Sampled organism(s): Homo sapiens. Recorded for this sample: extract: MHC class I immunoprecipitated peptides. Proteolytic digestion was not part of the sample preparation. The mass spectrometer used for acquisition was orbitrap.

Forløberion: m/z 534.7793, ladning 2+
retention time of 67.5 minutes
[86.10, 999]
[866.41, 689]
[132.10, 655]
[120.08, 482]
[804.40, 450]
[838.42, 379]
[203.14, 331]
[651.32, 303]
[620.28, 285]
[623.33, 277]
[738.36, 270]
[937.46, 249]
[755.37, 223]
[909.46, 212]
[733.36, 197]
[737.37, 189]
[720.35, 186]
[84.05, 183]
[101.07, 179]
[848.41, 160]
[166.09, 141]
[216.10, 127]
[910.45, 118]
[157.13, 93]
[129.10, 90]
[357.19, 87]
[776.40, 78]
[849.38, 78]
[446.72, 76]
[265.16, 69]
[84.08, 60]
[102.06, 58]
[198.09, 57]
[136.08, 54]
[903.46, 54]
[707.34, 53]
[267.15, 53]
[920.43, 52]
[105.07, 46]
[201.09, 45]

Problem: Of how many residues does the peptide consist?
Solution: A total of 9 residues.

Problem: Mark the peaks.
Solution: 86.10 is immonium L/I, 866.41 is b7, 132.10 is y1, 120.08 is immonium F, 838.42 is a7, 203.14 is y2, 651.32 is b5, 623.33 is a5, 738.36 is b6, 937.46 is b8, 909.46 is a8, 720.35 is b6-H2O, 84.05 is immonium E-H2O, 101.07 is immonium Q, 848.41 is b7-H2O, 216.10 is int. SQ, 357.19 is b3, 849.38 is b7-NH3, 102.06 is immonium E, 198.09 is int. SQ-H2O, 920.43 is b8-NH3, 201.09 is b2

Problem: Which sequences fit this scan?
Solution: AERFFSQAL (secure)

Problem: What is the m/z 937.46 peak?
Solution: m/z 937.46 is identified as b8, representing the first 8 residues (AERFFSQA), charge 1+.

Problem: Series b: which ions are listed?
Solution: b2, b3, b5, b6, b7 and b8.

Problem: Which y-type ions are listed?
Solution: y1 and y2.

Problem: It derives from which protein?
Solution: Cell division cycle protein 16 homolog (CDC16, Q13042), residues 387 to 395.